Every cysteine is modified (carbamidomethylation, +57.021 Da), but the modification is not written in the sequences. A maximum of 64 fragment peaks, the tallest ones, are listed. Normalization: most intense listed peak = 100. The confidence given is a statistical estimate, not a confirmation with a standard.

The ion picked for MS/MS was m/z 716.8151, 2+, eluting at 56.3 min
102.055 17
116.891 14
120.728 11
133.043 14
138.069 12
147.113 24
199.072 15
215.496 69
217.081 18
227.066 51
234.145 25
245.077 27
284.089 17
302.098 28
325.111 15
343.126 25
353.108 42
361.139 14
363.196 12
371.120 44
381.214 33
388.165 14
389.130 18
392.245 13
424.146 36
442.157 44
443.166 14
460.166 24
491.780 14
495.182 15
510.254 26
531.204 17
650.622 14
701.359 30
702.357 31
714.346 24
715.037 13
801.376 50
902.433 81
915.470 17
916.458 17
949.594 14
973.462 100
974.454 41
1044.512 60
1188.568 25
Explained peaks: y1 147.113, y2 234.145, y3 381.214, y4 510.254, y6 714.346, y7 801.376, y8 902.433, y9 973.462, b2 245.077, b3 302.098, b4 389.130, b5 460.166, b6 531.204, b2-H2O 227.066, b3-H2O 284.089, b4-H2O 371.120, b5-H2O 442.157, a1 102.055, a2 217.081
Peptide: (+42.01)-SDGSAATSGFEFSK
Confidence: 0.90
Mods: acetylation on the N-terminus; Calculated monoisotopic mass: 1431.6154 Da; Cleavages seen: 11 of 13; Protein match: 26S proteasome regulatory subunit RPN1 (RPN1, P38764); Residues: 184-197; Organism: Saccharomyces cerevisiae; Measured neutral mass: 1431.616 Da

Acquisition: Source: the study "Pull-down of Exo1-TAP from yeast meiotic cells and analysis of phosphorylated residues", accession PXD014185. Sample origin: Saccharomyces cerevisiae. Recorded for this sample: strain: VBD2070; material: meiotic cells; genotype: ndt80 deletion, Exo1-TAP, inducible CDC5; treatment: CDC5 induction; time: 8 h 15 min in meiosis (1 h 15 min after CDC5 induction); medium: sporulation medium; extract: Exo1-TAP pull-down, excised gel band. The digest was prepared with trypsin. Recorded with HCD fragmentation (instrument: Q Exactive HF-X).